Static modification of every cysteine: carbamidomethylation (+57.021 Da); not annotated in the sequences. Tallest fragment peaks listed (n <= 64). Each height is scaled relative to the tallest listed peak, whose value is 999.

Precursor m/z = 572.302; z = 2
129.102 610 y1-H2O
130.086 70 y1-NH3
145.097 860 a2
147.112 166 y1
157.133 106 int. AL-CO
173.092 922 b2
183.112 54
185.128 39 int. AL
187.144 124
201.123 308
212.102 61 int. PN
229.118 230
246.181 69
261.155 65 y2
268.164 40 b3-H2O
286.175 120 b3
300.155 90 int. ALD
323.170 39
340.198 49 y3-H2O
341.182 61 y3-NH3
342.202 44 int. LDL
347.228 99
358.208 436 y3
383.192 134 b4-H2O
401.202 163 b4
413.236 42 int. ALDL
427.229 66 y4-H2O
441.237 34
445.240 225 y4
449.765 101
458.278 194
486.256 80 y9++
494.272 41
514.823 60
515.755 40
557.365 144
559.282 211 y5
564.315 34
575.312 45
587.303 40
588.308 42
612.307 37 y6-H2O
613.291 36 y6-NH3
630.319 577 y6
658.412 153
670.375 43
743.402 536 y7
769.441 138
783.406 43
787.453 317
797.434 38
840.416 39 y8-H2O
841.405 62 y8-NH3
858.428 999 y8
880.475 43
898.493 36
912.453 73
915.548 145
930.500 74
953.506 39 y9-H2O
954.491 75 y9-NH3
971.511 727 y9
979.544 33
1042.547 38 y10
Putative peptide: TALDLANSPNK
Confidence in the match: very high
Mods: none; Chemical formula: C48H82N14O18; Monoisotopic mass: 1142.5932 Da; Matched intensity: 73%; Bond coverage: 10 of 10; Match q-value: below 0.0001; From protein: Hemolysin (Fjoh_0419, A5FMX1)
Probably mixed in: DLKETPITVK, 2+, precursor 572.33. Ions: b2 229.118, y2 246.181, y3 347.228, y5 557.365, b5 587.303, y6 658.412, y7 787.453, b7 797.434, y8 915.548

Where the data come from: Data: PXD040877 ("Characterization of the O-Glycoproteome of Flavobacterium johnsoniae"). The sample was sourced from Flavobacterium johnsoniae UW101. For digestion, trypsin was used. Spectra from Orbitrap Fusion Lumos.